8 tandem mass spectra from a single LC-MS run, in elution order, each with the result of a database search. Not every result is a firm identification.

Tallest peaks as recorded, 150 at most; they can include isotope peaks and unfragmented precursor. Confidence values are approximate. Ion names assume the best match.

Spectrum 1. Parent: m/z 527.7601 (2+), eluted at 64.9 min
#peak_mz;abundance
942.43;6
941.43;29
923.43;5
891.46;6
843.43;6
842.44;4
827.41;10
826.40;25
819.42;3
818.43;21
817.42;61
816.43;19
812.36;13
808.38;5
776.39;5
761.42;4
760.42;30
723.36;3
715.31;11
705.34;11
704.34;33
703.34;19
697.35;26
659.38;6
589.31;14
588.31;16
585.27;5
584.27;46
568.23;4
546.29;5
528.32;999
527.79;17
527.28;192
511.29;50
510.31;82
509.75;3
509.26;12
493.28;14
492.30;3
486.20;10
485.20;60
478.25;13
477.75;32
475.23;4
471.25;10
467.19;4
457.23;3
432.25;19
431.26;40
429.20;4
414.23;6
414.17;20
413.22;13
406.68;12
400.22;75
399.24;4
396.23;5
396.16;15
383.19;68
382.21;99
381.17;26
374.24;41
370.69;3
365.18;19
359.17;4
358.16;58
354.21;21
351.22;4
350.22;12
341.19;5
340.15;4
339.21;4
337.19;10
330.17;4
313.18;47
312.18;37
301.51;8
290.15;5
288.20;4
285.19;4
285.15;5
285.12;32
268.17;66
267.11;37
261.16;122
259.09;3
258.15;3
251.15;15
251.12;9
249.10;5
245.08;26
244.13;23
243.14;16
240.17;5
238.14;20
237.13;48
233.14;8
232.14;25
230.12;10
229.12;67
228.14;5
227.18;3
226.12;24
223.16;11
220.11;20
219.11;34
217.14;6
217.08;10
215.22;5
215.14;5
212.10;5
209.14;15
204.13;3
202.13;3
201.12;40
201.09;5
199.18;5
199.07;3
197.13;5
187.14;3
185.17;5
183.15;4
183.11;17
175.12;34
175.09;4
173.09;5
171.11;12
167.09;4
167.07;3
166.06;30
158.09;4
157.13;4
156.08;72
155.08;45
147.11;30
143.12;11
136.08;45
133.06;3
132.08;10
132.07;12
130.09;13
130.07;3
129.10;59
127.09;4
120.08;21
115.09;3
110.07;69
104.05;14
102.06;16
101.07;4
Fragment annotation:
156.08 → y1
110.07 → Imm-H
229.12 → b2
485.20 → y4
358.16 → b3
584.27 → y5
201.12 → a2
267.11 → y2-H2O
285.12 → y2
941.43 → y8
697.35 → y6
826.40 → y7
414.17 → y3
102.06 → Imm-E
396.16 → y3-H2O
486.20 → y4 13C
942.43 → y8 13C
808.38 → y7-H2O
585.27 → y5 13C
330.17 → a3
359.17 → b3 13C
340.15 → b3-H2O
467.19 → y4-H2O
457.23 → DELV internal
202.13 → a2 13C
Sequence: IDELVAEEH
How sure: high, 90%

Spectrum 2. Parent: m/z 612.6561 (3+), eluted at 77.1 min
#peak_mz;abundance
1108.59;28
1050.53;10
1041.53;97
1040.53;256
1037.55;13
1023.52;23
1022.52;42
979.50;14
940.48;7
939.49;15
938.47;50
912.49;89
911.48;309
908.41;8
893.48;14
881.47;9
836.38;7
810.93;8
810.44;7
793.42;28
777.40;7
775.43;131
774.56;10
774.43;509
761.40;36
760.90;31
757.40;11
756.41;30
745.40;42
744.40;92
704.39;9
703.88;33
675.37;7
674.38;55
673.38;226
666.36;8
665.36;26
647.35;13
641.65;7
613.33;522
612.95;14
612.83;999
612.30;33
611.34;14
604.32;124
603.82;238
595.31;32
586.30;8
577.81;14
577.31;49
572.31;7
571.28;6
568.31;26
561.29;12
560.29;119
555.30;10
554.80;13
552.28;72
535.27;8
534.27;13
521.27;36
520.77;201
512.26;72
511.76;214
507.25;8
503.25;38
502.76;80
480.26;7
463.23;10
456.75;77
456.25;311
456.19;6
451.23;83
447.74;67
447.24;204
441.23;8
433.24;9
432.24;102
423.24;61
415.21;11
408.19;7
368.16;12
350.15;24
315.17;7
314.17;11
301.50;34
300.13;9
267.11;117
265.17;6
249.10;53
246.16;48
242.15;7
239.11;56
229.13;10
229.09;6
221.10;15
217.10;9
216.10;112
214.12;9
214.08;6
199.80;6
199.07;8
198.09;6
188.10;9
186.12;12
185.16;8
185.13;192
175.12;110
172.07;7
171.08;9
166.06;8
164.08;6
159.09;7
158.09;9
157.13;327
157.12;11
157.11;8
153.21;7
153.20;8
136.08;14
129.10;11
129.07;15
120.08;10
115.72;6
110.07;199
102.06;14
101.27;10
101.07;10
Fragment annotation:
110.07 → Imm-H
216.10 → b2
175.12 → y1
744.40 → y8
938.47 → y10
745.40 → y8 13C
761.40 → y17(2+) 13C
703.88 → y16(2+)
760.90 → y17(2+)
1108.59 → y12
939.49 → y10 13C
1037.55 → y11
554.80 → y12(2+)
534.27 → y6
647.35 → y7
555.30 → y12(2+) 13C
217.10 → b2 13C
158.09 → y1-NH3
881.47 → y9
188.10 → a2
441.23 → y9(2+)
810.93 → y18(2+) 13C
199.07 → b2-NH3
666.36 → y15-H2O(2+)
586.30 → b13-NH3(2+)
535.27 → y6 13C
315.17 → b3
675.37 → y15(2+)
810.44 → y18(2+)
198.09 → b2-H2O
Sequence: TNVNGGAIAVGHPLGASGSR as its M+1 isotope
How sure: high, 90%

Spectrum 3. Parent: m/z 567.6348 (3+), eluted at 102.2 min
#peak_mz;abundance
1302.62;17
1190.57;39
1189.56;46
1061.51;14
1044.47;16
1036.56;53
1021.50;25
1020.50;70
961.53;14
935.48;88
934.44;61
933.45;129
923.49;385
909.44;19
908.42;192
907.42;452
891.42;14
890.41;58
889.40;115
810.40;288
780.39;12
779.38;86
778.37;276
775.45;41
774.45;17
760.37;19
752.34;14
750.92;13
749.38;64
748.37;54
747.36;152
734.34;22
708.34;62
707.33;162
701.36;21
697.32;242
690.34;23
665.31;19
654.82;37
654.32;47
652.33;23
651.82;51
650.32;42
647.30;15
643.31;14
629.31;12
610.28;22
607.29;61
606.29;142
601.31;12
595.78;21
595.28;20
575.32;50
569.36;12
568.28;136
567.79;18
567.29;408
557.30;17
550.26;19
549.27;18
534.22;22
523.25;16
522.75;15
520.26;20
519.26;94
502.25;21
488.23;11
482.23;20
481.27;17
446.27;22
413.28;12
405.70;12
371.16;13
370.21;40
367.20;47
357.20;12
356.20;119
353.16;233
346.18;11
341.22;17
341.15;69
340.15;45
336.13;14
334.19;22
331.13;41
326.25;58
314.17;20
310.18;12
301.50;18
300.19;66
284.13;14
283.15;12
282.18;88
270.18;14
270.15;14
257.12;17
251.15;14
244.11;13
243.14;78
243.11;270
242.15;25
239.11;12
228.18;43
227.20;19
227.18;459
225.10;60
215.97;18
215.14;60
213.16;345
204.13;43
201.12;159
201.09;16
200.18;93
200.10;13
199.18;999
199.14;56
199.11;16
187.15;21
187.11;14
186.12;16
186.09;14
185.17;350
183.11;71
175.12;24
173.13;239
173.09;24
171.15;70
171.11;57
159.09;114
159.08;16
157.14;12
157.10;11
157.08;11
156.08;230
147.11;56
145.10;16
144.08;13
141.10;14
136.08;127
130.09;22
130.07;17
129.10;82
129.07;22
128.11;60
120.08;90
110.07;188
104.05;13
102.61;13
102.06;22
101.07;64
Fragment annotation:
173.13 → a2
201.12 → b2
747.36 → y7
933.45 → y8
159.09 → Imm-W
282.18 → b3-H2O
129.10 → y1-H2O
183.11 → b2-H2O
300.19 → b3
101.07 → Imm-Q
749.38 → b14(2+)
147.11 → y1
748.37 → y7 13C
651.82 → y12(2+)
575.32 → y5
1189.56 → y11
204.13 → y2
1190.57 → y11 13C
690.34 → y6
652.33 → y12(2+) 13C
446.27 → y4
102.06 → Imm-E
130.09 → y1-NH3
701.36 → y13(2+)
595.78 → y11(2+) 13C
595.28 → y11(2+)
557.30 → y5-H2O
1302.62 → y12
186.12 → y2-H2O
523.25 → y9-NH3(2+) 13C
1044.47 → y9-NH3
522.75 → y9-NH3(2+)
1061.51 → y9
187.11 → y2-NH3
643.31 → y12-NH3(2+)
569.36 → b6
Sequence: VTVVLGAQWGDEGK(+57.02)GK
How sure: moderate, 75%

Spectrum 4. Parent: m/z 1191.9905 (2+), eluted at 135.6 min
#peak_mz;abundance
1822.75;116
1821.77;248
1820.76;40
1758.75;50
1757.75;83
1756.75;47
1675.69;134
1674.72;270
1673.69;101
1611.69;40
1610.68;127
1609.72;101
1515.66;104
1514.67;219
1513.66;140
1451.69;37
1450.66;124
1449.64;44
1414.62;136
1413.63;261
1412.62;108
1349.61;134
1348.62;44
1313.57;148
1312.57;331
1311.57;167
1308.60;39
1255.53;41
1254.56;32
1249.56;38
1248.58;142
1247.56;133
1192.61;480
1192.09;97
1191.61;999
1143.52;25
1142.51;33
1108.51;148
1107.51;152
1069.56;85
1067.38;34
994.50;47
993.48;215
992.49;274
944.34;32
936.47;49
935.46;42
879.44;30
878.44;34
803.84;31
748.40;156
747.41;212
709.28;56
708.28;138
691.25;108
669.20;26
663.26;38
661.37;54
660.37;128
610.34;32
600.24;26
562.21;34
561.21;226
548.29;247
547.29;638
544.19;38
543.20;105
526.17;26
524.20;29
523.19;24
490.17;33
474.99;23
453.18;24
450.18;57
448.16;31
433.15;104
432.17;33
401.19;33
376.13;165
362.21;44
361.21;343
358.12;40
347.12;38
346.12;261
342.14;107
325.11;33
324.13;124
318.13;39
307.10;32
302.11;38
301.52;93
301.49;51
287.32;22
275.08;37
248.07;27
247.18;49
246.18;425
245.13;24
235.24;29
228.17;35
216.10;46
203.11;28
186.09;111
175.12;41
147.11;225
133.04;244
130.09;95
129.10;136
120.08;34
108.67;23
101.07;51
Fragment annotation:
547.29 → y4
246.18 → y2
361.21 → y3
1312.57 → y12 13C
992.49 → y9
346.12 → b3
1413.63 → y13 13C
1821.77 → y16 13C
548.29 → y4 13C
133.04 → Imm-C(cam)
561.21 → b5
147.11 → y1
993.48 → y9 13C
747.41 → y6
1311.57 → y12
376.13 → C(+57.02)SQ internal
748.40 → y6 13C
1107.51 → y10
1313.57 → y12 13C2
1108.51 → y10 13C
1513.66 → y14
708.28 → b6
129.10 → y1-H2O
1414.62 → y13 13C2
660.37 → y5
186.09 → b2
1412.62 → y13
691.25 → b6-NH3
543.20 → b5-H2O
433.15 → b4
1673.69 → y15
130.09 → y1-NH3
709.28 → b6 13C
661.37 → y5 13C
101.07 → Imm-Q
247.18 → y2 13C
936.47 → y8 13C
994.50 → y9 13C2
216.10 → SQ internal
1348.62 → y13-CH4SO
362.21 → y3 13C
935.46 → y8
1820.76 → y16
358.12 → C(+57.02)SQ-H2O internal
318.13 → a3
347.12 → b3 13C
302.11 → WD internal
544.19 → b5-NH3
275.08 → NC(+57.02) internal
228.17 → y2-H2O
120.08 → Imm-F
878.44 → y7
562.21 → b5 13C
490.17 → NC(+57.02)SQ internal
1254.56 → y11
248.07 → C(+57.02)S internal
Sequence: ANC(+57.02)SQFC(+57.02)TTGM(+15.99)DGGMSIWDVK as its M+2 isotope
How sure: very high, 99%

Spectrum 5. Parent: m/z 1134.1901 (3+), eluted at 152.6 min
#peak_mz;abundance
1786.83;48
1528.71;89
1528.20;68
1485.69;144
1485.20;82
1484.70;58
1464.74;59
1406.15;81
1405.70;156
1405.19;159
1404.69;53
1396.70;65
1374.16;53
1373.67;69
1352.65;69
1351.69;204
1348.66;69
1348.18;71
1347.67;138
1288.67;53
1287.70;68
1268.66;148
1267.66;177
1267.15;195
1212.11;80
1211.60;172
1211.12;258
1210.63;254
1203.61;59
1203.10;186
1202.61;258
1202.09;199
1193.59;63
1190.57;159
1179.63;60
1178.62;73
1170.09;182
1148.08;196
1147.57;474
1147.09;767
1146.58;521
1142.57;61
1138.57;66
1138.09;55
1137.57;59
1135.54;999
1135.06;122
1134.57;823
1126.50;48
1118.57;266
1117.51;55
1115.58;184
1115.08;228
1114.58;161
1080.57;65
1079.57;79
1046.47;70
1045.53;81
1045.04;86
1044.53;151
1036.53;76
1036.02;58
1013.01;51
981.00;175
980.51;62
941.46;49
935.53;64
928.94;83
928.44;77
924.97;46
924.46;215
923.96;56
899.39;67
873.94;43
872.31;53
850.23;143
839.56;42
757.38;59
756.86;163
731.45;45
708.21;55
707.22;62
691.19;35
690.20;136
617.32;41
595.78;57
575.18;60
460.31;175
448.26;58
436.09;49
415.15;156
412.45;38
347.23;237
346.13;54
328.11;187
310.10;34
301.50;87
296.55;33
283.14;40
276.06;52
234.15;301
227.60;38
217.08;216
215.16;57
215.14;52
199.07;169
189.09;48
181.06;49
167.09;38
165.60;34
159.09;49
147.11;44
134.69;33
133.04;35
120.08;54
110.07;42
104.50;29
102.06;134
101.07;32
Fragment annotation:
1147.09 → y23(2+) 13C
1146.58 → y23(2+)
234.15 → y2
1211.12 → y24(2+) 13C
1210.63 → y24(2+)
347.23 → y3
1115.08 → y23-CH4SO(2+) 13C
217.08 → b2
1351.69 → y15
1202.09 → y24-NH3(2+)
1267.15 → y25(2+)
328.11 → b3-H2O
1115.58 → y23-CH4SO(2+) 13C2
460.31 → y4
199.07 → b2-H2O
1114.58 → y23-CH4SO(2+)
1405.19 → y27(2+) 13C
1405.70 → y27(2+) 13C2
415.15 → b4-H2O
1044.53 → y21(2+)
850.23 → b7-H2O
690.20 → b6-H2O
102.06 → a1
1528.71 → y29(2+) 13C
1045.04 → y21(2+) 13C
1485.20 → y28(2+) 13C
1045.53 → y21(2+) 13C2
1079.57 → y11
1036.53 → y21-NH3(2+) 13C
1178.62 → y24-CH4SO(2+)
1528.20 → y29(2+)
1080.57 → y11 13C
935.53 → y9
980.51 → y20(2+)
575.18 → b5-H2O
1137.57 → y23-H2O(2+)
1484.70 → y28(2+)
1036.02 → y21-NH3(2+)
923.96 → y19(2+)
1138.09 → y23-NH3(2+)
708.21 → b6
120.08 → Imm-F
346.13 → b3
1404.69 → y27(2+)
276.06 → C(+57.02)D internal
436.09 → C(+57.02)DC(+57.02) internal
189.09 → a2
731.45 → y7
147.11 → y1
110.07 → Imm-H
133.04 → Imm-C(cam)
101.07 → Imm-Q
Sequence: ESESC(+57.02)DC(+57.02)LQGFQLTH(+57.02)SLGGGTGSGM(+15.99)GTLLISK
How sure: moderate, 70%

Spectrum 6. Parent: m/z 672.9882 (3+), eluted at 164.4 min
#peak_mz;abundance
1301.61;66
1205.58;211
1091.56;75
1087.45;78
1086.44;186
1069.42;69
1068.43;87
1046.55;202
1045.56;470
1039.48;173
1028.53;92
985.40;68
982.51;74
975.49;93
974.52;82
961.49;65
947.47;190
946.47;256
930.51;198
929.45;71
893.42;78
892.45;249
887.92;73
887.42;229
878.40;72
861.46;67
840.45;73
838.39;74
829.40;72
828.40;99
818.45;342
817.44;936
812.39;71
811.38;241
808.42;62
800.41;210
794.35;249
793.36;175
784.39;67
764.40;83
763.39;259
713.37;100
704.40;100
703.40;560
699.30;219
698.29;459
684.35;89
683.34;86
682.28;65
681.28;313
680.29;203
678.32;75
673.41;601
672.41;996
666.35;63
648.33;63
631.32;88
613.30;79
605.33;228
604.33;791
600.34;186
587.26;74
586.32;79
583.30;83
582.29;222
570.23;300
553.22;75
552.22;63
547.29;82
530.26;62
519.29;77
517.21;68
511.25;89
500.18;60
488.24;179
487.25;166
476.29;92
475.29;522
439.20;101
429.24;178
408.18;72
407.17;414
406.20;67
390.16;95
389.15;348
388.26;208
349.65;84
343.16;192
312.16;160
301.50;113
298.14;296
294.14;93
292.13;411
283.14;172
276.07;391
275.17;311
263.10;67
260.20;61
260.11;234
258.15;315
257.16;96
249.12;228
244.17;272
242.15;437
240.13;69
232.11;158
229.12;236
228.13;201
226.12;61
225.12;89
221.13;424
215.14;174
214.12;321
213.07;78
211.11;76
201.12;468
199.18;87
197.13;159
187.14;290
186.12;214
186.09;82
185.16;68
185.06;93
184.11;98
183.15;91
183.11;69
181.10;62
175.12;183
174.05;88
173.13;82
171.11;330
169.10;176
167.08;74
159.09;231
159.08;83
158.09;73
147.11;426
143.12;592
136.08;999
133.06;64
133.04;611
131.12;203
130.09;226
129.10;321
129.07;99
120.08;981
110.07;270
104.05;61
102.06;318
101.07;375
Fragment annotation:
136.08 → Imm-Y
120.08 → Imm-F
817.44 → y7
604.33 → y5
133.04 → Imm-C(cam)
703.40 → y6
475.29 → y4
1045.56 → y9
201.12 → SL internal
698.29 → b5
242.15 → QL internal
147.11 → y1
407.17 → b3
292.13 → YQ internal
276.07 → C(+57.02)D internal
101.07 → a1
389.15 → LC(+57.02)D internal
818.45 → y7 13C
129.10 → y1-H2O
214.12 → NV internal
102.06 → Imm-E
258.15 → y2-NH3
681.28 → b5-NH3
275.17 → y2
570.23 → b4
794.35 → b6-NH3
811.38 → b6
229.12 → DL internal
260.11 → b2
605.33 → y5 13C
130.09 → y1-NH3
699.30 → b5 13C
186.12 → NV-CO internal
1205.58 → y10
800.41 → y7-NH3
388.26 → y3
680.29 → b5-H2O
1046.55 → y9 13C
228.13 → LN internal
930.51 → y8
343.16 → DLN internal
1086.44 → b8
793.36 → b6-H2O
232.11 → a2
439.20 → FYQ internal
704.40 → y6 13C
257.16 → y2-H2O
390.16 → LC(+57.02)D internal 13C
1028.53 → y9-NH3
476.29 → y4 13C
1068.43 → b8-H2O
173.13 → SL-CO internal
586.32 → y5-H2O
1087.45 → b8 13C
553.22 → b4-NH3
408.18 → b3 13C
812.39 → b6 13C
183.11 → SL-H2O internal
517.21 → QLC(+57.02)D internal
682.28 → b5-NH3 13C
552.22 → b4-H2O
104.05 → Imm-M
Sequence: QMFYQLC(+57.02)DLNVESLQK as its M+1 isotope
How sure: very high, 99%

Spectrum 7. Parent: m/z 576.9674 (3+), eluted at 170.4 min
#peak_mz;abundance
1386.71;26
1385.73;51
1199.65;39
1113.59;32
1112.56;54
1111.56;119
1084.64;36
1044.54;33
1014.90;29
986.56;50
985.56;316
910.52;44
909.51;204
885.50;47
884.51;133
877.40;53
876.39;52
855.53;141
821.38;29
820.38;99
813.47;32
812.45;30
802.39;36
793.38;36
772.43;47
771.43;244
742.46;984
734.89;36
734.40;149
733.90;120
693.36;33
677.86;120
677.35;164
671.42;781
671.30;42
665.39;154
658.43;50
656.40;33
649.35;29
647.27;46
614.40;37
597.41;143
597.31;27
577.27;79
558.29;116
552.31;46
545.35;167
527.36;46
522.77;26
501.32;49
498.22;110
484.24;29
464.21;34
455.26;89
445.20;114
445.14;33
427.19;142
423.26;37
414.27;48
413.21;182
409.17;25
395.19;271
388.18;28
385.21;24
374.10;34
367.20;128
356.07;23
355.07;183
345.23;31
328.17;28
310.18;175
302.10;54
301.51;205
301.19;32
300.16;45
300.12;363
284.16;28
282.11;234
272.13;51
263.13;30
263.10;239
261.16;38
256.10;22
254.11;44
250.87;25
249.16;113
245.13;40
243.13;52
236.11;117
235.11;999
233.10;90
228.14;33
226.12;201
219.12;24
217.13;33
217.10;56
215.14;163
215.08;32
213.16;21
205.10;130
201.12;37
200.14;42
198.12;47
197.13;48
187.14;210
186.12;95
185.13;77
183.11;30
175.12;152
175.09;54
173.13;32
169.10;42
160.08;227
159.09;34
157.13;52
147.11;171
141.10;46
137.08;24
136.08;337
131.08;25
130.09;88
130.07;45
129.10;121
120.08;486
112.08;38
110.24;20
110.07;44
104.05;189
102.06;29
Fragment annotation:
235.11 → a2
120.08 → Imm-F
300.12 → SDP internal
136.08 → Imm-Y
263.10 → b2
282.11 → SDP-H2O internal
909.51 → y7
310.18 → y2
147.11 → y1
677.35 → y11(2+)
665.39 → y5
129.10 → y1-H2O
677.86 → y11(2+) 13C
733.90 → y12(2+)
1111.56 → y9
236.11 → a2 13C
445.20 → GK(+57.02)SD internal
820.38 → b7
455.26 → y7(2+)
130.09 → y1-NH3
1112.56 → y9 13C
552.31 → y4
910.52 → y7 13C
423.26 → y3
802.39 → b7-H2O
812.45 → y6
102.06 → Imm-E
821.38 → b7 13C
388.18 → K(+57.02)SD internal
137.08 → Imm-Y 13C
Sequence: DFLGK(+57.02)SDPFLELYK
How sure: moderate, 75%

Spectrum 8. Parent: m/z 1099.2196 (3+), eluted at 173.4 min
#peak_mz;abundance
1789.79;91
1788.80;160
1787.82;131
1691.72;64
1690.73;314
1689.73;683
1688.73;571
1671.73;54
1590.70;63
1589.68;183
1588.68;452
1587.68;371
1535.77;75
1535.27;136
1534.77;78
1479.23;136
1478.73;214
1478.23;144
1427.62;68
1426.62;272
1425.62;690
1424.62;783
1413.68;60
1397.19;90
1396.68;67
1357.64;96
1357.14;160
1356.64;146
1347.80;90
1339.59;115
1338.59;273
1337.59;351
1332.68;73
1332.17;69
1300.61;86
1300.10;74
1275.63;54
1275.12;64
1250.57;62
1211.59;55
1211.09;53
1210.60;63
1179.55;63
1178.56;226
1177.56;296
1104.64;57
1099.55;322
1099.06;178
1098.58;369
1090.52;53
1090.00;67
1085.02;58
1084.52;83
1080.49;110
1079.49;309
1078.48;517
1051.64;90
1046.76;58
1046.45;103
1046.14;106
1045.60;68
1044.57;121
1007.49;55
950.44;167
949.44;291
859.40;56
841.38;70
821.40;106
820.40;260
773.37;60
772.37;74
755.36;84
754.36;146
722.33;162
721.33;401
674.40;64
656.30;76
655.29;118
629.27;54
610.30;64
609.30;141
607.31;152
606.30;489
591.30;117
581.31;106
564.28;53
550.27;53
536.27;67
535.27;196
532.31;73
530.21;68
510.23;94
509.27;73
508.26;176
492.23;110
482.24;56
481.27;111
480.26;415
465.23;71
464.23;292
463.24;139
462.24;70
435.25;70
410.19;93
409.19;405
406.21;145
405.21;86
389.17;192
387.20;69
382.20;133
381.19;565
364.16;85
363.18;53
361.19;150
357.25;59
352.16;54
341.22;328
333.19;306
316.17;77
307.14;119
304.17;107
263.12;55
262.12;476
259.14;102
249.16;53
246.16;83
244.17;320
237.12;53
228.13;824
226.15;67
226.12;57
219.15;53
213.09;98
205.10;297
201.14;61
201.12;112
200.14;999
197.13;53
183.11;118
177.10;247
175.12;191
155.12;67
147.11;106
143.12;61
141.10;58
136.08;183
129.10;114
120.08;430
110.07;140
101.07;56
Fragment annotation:
200.14 → a2
228.13 → b2
1078.48 → b18-H2O(2+)
120.08 → Imm-F
341.22 → b3
244.17 → y2
1478.73 → y25(2+) 13C
136.08 → Imm-Y
1478.23 → y25(2+)
110.07 → Imm-H
1479.23 → y25(2+) 13C2
1535.27 → y26(2+) 13C
129.10 → y1-H2O
492.23 → C(+57.02)LAF internal
147.11 → y1
1051.64 → y9
1397.19 → y24(2+) 13C
1347.80 → y12
1534.77 → y26(2+)
1535.77 → y26(2+) 13C2
1332.68 → y23(2+) 13C
1332.17 → y23(2+)
226.15 → y2-H2O
1396.68 → y24(2+)
201.14 → a2 13C
357.25 → y3
101.07 → Imm-Q
Sequence: NIIYEDEQC(+57.02)LAFHDISPQAPTHFLVIPK
How sure: high, 85%

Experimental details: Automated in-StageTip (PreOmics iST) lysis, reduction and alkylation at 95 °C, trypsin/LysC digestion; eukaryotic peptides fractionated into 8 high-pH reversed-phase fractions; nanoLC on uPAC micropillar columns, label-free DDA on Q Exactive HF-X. Recorded for this sample: organism: Gallus gallus; fraction: high-pH fraction 7. Proteolytic enzyme: trypsin. Acquired with HCD fragmentation.